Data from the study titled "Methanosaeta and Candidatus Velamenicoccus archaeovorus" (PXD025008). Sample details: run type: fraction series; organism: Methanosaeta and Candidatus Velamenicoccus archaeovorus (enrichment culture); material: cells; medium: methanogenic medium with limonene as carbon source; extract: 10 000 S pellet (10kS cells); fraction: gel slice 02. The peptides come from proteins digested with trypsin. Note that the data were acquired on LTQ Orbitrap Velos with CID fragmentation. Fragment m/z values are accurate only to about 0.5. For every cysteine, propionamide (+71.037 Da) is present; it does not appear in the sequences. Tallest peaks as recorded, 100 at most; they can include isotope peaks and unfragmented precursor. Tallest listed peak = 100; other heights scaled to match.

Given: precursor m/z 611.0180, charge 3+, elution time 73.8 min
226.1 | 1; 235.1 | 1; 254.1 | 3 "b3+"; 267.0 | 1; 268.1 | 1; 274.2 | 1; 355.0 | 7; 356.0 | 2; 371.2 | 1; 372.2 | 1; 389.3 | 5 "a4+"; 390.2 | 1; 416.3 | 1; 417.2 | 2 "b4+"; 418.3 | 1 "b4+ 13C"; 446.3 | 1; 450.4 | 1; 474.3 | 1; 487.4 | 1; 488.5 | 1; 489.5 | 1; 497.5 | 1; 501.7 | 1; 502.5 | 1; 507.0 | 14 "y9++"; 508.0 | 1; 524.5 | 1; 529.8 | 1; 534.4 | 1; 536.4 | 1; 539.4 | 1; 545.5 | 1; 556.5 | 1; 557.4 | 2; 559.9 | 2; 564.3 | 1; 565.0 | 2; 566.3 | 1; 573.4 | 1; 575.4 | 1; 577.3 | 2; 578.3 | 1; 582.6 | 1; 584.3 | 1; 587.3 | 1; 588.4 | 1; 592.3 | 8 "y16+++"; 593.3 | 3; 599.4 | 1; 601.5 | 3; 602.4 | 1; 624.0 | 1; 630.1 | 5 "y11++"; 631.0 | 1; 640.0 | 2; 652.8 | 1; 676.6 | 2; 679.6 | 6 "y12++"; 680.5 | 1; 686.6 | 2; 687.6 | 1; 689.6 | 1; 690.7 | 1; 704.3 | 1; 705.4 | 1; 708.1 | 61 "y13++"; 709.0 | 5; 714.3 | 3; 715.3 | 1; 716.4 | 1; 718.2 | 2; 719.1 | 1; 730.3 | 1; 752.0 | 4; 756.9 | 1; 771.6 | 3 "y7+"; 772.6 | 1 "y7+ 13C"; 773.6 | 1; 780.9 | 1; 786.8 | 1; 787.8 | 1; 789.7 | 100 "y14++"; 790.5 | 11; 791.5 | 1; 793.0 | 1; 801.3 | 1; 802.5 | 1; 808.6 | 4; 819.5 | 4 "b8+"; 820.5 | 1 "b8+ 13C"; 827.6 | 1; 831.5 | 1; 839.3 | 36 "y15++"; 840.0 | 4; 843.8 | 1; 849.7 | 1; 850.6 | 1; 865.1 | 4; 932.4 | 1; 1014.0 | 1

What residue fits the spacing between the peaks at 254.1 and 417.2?
For a gap of 163.1, the match is tyrosine (Y), with residue mass 163.1.

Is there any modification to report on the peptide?
The answer is no.

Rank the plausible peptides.
  GPVYGVMDLKDVALLIK - high, 99%